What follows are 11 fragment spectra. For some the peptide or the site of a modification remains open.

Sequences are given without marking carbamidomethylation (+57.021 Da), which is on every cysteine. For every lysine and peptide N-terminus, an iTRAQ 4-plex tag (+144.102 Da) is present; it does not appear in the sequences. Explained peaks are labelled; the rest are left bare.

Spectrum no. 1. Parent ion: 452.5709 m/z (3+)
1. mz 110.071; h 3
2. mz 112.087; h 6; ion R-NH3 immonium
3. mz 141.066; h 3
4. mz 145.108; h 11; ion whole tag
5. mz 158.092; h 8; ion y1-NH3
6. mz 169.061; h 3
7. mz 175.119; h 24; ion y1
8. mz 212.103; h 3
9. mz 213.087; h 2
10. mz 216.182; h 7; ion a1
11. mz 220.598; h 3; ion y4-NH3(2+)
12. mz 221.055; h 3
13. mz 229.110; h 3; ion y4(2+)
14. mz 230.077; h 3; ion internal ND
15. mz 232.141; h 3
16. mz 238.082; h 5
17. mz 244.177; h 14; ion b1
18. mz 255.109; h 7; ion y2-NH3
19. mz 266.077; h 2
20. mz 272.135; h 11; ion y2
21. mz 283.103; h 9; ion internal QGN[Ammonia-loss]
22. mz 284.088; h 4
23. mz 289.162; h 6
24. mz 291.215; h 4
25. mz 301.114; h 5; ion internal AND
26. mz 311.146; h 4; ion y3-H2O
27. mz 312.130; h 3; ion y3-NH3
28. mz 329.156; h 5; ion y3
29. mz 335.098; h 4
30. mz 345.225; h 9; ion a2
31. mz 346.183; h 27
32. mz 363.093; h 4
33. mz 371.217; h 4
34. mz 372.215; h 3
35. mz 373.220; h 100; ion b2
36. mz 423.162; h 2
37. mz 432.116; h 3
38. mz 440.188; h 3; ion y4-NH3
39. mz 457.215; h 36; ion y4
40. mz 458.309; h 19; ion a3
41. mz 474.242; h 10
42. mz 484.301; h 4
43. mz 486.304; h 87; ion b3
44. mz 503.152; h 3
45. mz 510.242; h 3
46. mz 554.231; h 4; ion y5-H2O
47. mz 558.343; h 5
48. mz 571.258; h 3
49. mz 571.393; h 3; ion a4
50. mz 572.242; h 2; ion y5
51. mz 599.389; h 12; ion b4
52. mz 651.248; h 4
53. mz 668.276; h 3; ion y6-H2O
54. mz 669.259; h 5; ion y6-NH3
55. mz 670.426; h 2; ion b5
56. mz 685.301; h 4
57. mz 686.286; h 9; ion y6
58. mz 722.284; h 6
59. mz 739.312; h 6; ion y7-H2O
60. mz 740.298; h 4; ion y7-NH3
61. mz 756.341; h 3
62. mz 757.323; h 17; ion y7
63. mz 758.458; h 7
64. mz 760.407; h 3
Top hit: VEIIANDQGN[Ammonia-loss]R - 0.55; else VEIIANDQ[Ammonia-loss]GNR - 0.15

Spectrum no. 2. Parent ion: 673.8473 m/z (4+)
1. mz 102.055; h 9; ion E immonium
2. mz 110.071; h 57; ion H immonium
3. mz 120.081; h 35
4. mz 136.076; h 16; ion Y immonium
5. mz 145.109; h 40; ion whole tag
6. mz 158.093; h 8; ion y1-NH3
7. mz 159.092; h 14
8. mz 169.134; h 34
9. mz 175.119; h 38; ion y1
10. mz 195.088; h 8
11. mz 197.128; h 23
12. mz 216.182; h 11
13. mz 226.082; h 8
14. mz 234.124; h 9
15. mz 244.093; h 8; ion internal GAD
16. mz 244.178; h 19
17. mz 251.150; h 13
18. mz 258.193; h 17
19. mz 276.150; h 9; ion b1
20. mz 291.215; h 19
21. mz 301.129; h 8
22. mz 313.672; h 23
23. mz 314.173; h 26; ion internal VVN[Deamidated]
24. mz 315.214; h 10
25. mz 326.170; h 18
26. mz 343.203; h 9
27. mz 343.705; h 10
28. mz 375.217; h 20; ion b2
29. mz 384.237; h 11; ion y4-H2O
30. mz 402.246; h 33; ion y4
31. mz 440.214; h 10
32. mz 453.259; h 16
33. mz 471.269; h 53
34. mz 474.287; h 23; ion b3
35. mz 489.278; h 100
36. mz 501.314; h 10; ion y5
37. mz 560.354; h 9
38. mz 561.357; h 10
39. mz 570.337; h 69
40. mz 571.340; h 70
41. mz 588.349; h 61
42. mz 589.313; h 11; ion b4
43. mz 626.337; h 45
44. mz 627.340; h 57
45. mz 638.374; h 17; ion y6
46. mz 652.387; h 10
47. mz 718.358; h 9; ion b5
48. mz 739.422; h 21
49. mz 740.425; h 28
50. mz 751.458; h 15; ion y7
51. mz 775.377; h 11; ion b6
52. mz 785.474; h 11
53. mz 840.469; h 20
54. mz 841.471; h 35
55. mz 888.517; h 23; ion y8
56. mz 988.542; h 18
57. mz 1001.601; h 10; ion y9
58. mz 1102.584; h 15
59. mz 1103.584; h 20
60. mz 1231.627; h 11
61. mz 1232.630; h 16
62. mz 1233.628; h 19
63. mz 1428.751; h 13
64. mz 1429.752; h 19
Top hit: MVVN[Deamidated]EGADGGQSVYHIHLHVLGGR isolated at M+2 - 0.90

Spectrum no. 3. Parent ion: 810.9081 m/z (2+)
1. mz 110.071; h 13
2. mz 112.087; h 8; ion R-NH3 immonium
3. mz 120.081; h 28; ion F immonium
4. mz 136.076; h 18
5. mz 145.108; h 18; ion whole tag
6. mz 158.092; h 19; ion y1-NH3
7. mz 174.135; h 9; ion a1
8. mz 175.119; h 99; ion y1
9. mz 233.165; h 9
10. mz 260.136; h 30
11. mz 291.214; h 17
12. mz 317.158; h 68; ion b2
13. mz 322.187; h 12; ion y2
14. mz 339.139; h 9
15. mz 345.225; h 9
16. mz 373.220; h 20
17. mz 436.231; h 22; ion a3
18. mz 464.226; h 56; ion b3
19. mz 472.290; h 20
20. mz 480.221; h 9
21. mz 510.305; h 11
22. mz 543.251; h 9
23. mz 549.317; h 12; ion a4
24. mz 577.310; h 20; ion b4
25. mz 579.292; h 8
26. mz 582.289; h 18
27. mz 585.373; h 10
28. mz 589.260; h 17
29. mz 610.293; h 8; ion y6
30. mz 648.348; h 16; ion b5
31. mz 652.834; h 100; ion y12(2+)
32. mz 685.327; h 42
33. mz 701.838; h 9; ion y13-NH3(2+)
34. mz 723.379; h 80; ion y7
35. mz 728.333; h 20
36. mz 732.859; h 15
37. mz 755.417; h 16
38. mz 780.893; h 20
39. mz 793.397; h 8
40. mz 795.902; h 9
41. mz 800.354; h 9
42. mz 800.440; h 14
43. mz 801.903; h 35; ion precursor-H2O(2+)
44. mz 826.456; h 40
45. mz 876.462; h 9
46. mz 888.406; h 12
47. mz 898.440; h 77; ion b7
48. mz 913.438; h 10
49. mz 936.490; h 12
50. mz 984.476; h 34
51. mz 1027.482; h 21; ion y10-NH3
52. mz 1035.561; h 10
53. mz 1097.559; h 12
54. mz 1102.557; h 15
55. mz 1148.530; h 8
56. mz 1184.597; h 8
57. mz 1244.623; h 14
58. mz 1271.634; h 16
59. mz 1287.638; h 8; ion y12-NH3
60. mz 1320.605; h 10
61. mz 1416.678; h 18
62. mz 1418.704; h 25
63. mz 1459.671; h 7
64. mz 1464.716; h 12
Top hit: GDFIALDLGGSSFR + a sodium ion in place of a proton (+21.982 Da) (site open) - 0.90

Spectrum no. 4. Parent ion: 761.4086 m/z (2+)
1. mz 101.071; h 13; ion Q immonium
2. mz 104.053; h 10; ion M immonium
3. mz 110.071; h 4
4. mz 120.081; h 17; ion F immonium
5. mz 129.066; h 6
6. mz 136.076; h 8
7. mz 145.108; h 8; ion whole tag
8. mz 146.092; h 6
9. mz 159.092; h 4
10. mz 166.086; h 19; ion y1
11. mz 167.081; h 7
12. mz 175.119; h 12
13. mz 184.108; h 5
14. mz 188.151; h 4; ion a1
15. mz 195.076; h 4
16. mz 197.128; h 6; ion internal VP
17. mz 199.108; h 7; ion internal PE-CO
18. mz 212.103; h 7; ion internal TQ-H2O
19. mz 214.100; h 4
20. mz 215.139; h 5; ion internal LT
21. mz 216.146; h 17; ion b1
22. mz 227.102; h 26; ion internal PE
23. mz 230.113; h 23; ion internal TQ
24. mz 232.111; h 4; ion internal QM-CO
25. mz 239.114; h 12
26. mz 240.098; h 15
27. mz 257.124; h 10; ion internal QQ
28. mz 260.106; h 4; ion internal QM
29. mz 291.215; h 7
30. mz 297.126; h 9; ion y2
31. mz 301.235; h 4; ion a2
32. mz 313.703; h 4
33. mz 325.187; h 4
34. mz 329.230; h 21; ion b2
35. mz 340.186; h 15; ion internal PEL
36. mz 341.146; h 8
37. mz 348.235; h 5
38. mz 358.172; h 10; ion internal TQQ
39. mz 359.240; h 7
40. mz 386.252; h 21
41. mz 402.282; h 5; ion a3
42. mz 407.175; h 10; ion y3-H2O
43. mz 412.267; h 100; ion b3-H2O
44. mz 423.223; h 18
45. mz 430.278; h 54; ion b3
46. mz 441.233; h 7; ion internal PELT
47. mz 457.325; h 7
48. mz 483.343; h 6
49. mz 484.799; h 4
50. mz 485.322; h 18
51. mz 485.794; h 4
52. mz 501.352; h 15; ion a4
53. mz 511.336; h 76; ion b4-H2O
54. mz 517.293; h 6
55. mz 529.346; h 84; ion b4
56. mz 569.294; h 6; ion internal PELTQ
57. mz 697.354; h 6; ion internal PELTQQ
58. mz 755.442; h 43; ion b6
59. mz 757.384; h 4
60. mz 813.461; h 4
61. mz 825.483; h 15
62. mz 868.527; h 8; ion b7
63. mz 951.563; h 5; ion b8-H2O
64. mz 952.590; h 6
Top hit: ALTVPELTQQMF - 0.99

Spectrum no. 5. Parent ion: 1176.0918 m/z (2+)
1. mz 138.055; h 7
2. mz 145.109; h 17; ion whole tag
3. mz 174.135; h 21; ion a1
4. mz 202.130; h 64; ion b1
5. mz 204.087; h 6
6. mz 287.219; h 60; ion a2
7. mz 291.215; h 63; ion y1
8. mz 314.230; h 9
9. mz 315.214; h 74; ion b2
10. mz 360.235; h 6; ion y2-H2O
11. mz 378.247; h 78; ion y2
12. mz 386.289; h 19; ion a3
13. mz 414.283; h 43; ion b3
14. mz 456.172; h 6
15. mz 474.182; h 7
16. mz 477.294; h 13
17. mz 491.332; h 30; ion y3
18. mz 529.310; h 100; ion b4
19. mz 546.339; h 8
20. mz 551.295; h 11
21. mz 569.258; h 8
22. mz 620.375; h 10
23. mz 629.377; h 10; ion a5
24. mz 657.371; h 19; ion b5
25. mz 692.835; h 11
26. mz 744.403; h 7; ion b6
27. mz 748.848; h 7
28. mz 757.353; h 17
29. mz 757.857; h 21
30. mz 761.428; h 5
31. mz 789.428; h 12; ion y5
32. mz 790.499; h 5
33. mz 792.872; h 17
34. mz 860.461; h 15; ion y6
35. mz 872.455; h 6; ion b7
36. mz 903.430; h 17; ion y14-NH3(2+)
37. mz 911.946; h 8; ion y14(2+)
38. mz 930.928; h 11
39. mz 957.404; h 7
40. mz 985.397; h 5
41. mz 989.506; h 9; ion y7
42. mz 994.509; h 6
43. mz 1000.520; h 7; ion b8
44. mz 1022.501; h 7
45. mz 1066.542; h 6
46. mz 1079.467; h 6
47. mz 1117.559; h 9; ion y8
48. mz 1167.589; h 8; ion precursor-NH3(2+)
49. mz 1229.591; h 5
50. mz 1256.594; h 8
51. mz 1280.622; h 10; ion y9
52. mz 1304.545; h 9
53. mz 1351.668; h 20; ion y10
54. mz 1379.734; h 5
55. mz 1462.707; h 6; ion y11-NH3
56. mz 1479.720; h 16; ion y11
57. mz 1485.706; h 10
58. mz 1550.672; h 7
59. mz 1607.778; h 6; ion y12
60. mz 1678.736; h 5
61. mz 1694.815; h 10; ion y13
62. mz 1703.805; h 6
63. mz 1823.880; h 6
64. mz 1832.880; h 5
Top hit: GIVDQSQQAYQEAFEISK with a sodium ion in place of a proton (+21.982 Da) (unlocalised) - 0.90

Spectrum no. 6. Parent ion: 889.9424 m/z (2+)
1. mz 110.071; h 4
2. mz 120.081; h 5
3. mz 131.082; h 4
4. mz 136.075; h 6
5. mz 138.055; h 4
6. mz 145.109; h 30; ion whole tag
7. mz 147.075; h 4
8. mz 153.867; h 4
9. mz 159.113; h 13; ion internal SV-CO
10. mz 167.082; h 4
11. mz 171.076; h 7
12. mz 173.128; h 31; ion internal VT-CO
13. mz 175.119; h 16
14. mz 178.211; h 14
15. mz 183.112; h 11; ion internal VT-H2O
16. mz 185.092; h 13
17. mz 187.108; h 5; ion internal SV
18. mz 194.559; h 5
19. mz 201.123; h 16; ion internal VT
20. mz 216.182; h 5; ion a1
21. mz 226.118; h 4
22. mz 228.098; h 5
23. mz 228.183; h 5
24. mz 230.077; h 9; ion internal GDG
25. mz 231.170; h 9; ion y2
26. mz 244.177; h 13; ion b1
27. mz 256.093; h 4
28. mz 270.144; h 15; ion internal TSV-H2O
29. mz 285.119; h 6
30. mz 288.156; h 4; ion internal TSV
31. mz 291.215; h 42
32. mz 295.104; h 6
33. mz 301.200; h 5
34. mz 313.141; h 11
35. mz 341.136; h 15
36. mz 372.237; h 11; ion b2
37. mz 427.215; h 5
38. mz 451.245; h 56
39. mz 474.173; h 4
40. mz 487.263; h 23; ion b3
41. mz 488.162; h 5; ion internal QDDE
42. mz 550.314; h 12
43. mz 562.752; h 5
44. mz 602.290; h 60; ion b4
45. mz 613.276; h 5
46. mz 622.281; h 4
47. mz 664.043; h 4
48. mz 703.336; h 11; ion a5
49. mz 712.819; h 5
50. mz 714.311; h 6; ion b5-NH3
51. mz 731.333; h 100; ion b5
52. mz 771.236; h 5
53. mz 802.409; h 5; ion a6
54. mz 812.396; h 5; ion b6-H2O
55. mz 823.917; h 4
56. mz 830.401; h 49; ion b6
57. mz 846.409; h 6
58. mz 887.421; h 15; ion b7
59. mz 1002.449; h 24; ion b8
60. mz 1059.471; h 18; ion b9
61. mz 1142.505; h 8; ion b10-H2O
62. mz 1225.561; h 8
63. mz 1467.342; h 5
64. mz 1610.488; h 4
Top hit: VQDDEVGDGTTSVTVL - 0.99

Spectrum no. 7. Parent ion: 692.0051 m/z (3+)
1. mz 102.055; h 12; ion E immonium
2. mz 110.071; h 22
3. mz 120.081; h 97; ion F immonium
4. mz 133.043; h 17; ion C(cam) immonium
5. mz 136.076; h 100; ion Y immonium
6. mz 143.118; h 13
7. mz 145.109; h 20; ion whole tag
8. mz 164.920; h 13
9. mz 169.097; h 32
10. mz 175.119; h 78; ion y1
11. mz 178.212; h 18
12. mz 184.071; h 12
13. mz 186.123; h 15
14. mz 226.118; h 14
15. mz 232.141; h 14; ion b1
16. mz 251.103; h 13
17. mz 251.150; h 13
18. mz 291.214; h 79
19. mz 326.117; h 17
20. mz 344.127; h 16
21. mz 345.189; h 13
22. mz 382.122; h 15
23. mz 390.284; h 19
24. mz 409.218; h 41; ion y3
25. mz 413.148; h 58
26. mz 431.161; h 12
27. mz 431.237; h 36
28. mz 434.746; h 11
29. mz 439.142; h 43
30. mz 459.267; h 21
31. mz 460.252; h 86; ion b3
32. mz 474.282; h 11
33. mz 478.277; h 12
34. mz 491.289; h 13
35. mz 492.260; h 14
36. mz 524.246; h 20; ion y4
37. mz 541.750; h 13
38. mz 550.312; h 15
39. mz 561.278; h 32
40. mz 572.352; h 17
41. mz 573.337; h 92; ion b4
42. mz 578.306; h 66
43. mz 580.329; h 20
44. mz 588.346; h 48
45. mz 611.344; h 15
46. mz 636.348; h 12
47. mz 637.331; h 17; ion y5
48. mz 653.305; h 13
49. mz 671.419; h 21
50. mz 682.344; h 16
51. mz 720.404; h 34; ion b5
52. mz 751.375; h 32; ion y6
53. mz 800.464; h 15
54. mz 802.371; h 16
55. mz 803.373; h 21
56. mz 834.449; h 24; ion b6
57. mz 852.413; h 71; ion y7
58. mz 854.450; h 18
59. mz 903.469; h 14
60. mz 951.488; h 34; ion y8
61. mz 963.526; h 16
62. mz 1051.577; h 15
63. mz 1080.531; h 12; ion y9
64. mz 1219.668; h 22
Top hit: SLDLFNCEVTNLN[Deamidated]AYR - 0.98

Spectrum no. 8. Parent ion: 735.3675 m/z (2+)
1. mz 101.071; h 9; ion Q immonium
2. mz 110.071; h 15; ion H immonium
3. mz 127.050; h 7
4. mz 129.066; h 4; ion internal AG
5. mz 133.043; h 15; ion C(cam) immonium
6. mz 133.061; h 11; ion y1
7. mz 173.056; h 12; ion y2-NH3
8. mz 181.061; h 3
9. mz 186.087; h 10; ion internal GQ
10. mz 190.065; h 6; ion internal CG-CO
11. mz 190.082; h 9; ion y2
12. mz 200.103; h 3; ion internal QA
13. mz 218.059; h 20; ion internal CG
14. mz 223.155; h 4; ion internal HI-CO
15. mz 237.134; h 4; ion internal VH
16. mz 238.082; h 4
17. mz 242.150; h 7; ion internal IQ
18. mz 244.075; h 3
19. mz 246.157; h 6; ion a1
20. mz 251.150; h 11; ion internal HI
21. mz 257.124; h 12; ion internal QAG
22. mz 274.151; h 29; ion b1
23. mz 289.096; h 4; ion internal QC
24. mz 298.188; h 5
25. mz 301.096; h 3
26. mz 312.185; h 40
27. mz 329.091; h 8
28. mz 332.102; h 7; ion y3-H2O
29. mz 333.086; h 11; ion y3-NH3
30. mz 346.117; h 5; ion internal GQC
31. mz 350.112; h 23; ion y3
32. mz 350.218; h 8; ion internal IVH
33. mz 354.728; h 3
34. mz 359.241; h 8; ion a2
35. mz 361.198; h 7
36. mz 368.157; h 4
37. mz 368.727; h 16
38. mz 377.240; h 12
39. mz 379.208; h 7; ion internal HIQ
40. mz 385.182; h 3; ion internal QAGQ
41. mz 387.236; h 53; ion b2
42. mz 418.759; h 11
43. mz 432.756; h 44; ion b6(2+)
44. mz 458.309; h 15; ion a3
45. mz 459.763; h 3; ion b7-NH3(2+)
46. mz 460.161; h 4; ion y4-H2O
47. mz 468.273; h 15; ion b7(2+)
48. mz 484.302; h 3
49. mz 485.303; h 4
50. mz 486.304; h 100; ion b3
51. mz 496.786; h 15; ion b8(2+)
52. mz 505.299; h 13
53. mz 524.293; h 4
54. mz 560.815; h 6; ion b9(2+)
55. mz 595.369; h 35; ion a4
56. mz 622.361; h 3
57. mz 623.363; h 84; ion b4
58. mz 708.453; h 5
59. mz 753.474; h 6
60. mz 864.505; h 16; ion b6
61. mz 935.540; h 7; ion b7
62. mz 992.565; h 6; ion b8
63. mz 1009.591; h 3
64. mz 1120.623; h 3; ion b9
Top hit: EIVHIQAGQCGN - 0.50; else EIVHLQAGQCGN - 0.50

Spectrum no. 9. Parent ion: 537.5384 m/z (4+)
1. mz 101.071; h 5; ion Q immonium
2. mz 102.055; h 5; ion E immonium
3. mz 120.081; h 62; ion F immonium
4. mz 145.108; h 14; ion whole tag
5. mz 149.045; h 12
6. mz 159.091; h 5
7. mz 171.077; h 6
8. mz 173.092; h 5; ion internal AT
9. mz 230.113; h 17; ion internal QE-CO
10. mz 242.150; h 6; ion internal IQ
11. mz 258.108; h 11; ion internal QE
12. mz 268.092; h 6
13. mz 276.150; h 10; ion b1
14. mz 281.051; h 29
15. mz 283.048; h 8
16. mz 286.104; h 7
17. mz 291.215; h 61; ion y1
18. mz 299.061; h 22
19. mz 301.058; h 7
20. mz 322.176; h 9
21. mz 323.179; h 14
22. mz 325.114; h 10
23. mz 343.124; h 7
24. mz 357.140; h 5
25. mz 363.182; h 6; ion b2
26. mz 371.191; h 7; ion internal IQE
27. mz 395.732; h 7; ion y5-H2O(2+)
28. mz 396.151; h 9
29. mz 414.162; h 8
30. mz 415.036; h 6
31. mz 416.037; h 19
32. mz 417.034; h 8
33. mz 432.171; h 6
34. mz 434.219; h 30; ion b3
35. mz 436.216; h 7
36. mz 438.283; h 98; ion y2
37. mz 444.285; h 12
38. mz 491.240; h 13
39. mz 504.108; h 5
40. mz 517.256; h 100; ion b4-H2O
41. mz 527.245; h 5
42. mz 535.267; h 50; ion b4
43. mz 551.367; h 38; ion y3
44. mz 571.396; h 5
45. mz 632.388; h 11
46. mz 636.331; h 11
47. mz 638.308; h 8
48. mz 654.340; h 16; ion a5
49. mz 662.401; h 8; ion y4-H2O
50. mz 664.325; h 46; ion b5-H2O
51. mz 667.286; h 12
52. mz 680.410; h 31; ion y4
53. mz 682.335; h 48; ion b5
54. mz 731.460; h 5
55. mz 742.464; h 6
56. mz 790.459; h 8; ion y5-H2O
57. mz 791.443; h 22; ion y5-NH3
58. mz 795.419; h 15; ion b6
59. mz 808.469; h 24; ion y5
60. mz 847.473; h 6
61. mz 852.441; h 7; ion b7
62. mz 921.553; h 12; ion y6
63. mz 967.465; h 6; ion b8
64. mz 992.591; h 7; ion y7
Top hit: MSATFIGN[Deamidated]STAIQELFK - 0.85

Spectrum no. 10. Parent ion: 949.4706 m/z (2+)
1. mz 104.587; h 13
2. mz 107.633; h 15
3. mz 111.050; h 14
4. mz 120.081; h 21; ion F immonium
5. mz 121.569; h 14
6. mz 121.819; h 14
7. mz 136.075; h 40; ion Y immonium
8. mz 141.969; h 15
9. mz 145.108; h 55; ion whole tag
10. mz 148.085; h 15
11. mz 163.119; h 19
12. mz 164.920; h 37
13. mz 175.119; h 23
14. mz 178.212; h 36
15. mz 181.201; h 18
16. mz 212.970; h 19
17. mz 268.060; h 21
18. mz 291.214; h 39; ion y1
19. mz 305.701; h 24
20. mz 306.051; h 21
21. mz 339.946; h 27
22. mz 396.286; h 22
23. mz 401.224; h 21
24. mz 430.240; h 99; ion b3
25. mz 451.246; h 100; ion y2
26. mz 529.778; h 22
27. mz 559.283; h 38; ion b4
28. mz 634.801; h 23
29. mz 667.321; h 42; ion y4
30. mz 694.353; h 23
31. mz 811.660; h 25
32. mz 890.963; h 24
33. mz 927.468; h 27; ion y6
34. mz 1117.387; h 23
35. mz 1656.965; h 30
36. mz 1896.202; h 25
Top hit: IGDEYFTFITDCK isolated at M+1 - 0.99

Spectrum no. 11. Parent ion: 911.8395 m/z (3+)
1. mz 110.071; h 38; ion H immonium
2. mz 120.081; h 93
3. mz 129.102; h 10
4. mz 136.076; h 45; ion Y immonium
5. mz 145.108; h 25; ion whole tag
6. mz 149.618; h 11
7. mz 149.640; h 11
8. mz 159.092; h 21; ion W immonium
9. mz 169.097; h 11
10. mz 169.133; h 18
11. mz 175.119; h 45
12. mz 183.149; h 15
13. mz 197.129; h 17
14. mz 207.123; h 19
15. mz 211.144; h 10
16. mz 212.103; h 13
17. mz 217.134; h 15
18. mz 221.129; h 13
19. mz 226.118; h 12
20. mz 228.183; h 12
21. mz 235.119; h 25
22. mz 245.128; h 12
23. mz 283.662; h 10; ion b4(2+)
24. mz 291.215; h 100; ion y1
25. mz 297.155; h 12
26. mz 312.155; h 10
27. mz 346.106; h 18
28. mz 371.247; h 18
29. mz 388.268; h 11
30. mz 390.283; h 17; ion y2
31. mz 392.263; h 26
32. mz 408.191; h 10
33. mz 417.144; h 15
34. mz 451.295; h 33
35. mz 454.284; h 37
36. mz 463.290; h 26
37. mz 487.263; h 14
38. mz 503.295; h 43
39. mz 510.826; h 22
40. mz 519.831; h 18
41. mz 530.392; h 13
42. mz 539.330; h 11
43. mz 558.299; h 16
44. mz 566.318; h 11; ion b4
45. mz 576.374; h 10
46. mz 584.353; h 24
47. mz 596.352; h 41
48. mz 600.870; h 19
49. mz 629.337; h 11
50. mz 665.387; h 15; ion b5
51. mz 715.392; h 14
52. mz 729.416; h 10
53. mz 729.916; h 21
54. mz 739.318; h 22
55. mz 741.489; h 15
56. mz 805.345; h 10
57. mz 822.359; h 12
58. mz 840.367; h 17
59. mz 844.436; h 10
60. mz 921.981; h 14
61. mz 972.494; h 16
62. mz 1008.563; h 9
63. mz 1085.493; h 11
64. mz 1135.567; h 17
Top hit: VNHAVLAVGYGEQN[Deamidated]GLLYWIVK isolated at M+1 - 0.35

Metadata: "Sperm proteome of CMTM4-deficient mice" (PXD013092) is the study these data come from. The sample material stems from Mus musculus. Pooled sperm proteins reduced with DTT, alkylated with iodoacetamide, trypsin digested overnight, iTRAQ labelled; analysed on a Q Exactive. Recorded for this sample: material: sperm; itraq mix: Cmtm4 knockout and wild type. For digestion, trypsin was used. The instrument was Q Exactive.